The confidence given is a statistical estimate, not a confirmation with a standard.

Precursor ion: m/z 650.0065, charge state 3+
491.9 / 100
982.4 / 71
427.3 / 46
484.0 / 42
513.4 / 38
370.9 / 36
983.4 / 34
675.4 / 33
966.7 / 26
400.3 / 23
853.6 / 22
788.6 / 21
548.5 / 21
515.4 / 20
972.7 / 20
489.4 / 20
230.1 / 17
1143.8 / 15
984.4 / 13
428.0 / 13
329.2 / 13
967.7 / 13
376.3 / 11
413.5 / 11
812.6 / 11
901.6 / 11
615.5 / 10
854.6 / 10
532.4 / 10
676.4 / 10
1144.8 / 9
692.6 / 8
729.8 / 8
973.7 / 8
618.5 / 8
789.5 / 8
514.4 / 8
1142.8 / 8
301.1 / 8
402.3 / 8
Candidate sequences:
- [TMT6plex]-TALQPLLPDGFDM[Oxidation]ER | 0.90
Calculated mass: 1946.9975 Da | Precursor mass error: +0.1 ppm | Intensity explained: 58% | Bond coverage: 7 of 14 | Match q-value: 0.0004 | Observed mass: 1946.998 Da | Residues the ladder does not order: T1-A2, Q4-P5, D9-G10, F11-R15
Identified fragments: 491.9 = y8++; 982.4 = y8; 427.3 = b6++; 484.0 = b7++; 370.9 = b5++; 983.4 = y8 iso1; 966.7 = b7; 853.6 = b6; 548.5 = y9++; 515.4 = b3; 967.7 = b7 iso1; 615.5 = a4; 854.6 = b6 iso1; 532.4 = b8++; 618.5 = b10++; 402.3 = b2

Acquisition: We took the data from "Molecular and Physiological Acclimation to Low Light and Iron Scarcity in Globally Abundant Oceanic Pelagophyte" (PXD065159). The sample is from Pelagomonas calceolata. The digestion used trypsin. MS2 spectra: CID, acquired on LTQ Orbitrap Velos. Expect fragment mass errors of up to 0.5 m/z.